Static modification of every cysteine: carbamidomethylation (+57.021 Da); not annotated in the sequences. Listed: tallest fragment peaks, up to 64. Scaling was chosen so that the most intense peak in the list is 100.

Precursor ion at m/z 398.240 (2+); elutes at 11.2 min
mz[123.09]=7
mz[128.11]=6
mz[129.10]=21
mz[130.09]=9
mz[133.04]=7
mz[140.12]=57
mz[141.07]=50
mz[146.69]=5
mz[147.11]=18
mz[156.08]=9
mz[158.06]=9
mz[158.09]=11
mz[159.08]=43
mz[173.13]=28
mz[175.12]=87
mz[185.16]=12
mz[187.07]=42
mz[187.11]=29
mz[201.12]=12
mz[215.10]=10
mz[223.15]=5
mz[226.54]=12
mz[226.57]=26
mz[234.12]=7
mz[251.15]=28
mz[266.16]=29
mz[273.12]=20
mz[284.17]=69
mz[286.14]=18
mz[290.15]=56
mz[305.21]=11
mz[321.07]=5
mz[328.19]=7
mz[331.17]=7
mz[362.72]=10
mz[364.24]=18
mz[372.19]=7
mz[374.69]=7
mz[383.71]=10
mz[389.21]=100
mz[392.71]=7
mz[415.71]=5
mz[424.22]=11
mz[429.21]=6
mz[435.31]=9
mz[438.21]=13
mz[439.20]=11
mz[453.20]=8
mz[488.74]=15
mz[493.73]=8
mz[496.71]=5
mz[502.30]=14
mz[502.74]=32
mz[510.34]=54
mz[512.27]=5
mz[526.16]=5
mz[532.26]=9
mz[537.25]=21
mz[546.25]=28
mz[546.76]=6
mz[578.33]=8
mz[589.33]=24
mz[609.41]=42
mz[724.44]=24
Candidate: ADVLLHK 95%
Mods: none; Calculated monoisotopic mass: 794.4650 Da; Intensity explained: 32%; Cleavages seen: 5 of 6; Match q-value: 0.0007
Labelled peaks: 284.17 -> y2, 510.34 -> y4, 159.08 -> a2, 187.07 -> b2, 609.41 -> y5, 266.16 -> y2-H2O, 724.44 -> y6, 129.10 -> y1-H2O, 364.24 -> internal-LLH, 286.14 -> b3, 147.11 -> y1, 305.21 -> y5^2+, 362.72 -> y6^2+, 130.09 -> y1-NH3, 328.19 -> internal-DVL

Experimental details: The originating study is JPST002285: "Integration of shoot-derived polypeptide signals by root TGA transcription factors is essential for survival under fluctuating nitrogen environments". This sample is of Arabidopsis thaliana origin. Protease used: trypsin. For these measurements the instrument was Orbitrap Exploris 480 and fragmentation was done by HCD.